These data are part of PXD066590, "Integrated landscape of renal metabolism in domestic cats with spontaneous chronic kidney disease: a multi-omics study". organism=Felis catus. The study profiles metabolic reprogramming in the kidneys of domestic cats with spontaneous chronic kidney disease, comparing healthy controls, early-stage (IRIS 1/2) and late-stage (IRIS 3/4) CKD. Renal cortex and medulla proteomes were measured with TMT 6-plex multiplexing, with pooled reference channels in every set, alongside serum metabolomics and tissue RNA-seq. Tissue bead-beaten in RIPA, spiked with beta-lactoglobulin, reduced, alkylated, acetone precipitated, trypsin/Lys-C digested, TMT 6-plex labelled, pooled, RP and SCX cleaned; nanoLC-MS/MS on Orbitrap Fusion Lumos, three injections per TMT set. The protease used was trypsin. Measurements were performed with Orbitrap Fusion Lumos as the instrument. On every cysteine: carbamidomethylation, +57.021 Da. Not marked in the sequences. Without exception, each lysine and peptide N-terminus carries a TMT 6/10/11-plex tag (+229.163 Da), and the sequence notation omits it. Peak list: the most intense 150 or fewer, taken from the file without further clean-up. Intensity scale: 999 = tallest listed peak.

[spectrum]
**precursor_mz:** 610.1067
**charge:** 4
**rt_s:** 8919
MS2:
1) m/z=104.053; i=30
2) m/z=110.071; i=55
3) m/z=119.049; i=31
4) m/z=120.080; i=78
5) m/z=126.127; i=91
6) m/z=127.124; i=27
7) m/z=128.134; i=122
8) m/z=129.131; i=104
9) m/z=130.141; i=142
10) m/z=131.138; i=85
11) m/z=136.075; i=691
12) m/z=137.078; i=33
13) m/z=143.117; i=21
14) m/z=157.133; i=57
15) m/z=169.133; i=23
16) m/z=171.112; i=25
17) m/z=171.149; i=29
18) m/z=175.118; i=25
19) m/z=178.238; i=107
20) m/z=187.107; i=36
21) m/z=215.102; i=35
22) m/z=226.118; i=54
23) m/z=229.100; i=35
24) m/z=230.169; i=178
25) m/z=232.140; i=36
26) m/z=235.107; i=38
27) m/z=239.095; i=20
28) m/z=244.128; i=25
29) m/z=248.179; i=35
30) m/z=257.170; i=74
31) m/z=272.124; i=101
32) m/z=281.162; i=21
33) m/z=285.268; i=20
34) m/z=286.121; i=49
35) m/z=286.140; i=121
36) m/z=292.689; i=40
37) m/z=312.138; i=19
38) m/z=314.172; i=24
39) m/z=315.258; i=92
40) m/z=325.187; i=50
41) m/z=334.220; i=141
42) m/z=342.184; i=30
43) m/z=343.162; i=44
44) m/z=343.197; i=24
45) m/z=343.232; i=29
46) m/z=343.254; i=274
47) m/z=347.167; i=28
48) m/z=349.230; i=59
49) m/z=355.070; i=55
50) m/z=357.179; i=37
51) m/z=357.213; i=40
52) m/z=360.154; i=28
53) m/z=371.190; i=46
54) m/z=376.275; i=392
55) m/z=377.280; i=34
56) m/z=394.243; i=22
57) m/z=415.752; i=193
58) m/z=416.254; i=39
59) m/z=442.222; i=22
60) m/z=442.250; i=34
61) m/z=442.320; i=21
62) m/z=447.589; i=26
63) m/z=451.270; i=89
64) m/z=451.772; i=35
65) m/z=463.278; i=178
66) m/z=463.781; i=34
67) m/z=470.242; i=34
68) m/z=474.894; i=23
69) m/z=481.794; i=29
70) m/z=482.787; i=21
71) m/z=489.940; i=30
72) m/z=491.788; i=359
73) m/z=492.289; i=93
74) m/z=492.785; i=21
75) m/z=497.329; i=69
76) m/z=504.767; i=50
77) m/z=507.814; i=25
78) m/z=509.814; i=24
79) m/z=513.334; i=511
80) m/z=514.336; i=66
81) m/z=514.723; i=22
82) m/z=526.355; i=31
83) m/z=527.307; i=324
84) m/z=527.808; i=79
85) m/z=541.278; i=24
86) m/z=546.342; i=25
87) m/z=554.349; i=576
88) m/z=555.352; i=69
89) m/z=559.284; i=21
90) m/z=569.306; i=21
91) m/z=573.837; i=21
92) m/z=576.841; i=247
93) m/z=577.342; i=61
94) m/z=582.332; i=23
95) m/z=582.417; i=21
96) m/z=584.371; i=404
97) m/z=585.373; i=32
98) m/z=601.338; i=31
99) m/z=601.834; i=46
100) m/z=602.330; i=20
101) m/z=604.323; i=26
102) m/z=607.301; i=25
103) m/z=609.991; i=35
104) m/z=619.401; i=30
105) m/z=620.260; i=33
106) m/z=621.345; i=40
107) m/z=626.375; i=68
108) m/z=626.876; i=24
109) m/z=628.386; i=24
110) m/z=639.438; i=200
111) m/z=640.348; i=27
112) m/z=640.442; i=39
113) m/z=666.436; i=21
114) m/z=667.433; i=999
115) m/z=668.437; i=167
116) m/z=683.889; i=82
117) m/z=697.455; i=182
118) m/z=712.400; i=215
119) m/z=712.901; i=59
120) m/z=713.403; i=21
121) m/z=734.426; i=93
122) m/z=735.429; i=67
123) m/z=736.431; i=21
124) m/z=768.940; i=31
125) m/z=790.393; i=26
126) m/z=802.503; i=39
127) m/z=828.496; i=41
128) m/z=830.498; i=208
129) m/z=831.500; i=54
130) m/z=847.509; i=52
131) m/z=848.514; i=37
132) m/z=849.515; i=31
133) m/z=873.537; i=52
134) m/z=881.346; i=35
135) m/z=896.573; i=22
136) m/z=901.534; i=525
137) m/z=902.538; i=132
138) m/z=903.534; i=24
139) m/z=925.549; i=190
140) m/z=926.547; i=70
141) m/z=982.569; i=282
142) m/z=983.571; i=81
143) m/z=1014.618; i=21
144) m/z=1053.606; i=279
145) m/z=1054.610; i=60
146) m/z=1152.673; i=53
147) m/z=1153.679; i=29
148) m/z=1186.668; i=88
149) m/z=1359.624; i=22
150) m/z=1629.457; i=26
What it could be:
#1 IPNIYAIGDVVAGPMLAHK - 99%
Theoretical neutral mass: 2436.3969 Da
Precursor error: +0.3 ppm
Explained intensity: 80%
Backbone bonds with an ion: 17 of 18
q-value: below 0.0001
From protein: Dihydrolipoyl dehydrogenase (DLD, A0ABI7X6D9)
Species: Felis catus
Ions assigned:
104.053: Imm-M
110.071: Imm-H
126.127: reporter
127.124: reporter
128.134: reporter
129.131: reporter
130.141: reporter
131.138: reporter
136.075: Imm-Y
137.078: Imm-Y+i
143.117: internal IG-28
171.112: internal IG
187.107: internal DV-28
215.102: internal DV
226.118: internal AGP
229.100: internal PM
230.169: cleaved tag
235.107: internal YA
257.170: y2^2
272.124: internal GDV
286.121: internal GPM
286.140: internal IGD
292.689: y3^2
314.172: internal DVV
315.258: a1
325.187: internal PNI
342.184: internal PML
343.254: b1
349.230: y4^2
357.179: internal AIGD
371.190: internal GDVV
376.275: y1
377.280: y1+i
463.278: y6^2
463.781: y6^2+i
491.788: y7^2
492.289: y7^2+i
513.334: y2
514.336: y2+i
526.355: a3
527.307: y8^2
527.808: y8^2+i
554.349: b3
555.352: b3+i
559.284: internal PNIYA
576.841: y9^2
577.342: y9^2+i
584.371: y3
585.373: y3+i
626.375: y10^2
626.876: y10^2+i
639.438: a4
640.442: a4+i
667.433: b4
668.437: b4+i
683.889: y11^2
697.455: y4
712.400: y12^2
712.901: y12^2+i
713.403: y12^2+2i
768.940: y13^2
802.503: a5
828.496: y5
830.498: b5
831.500: b5+i
873.537: a6
901.534: b6
902.538: b6+i
903.534: b6+2i
925.549: y6
926.547: y6+i
982.569: y7
983.571: y7+i
1014.618: b7
1053.606: y8
1054.610: y8+i
1152.673: y9
1153.679: y9+i
1186.668: b9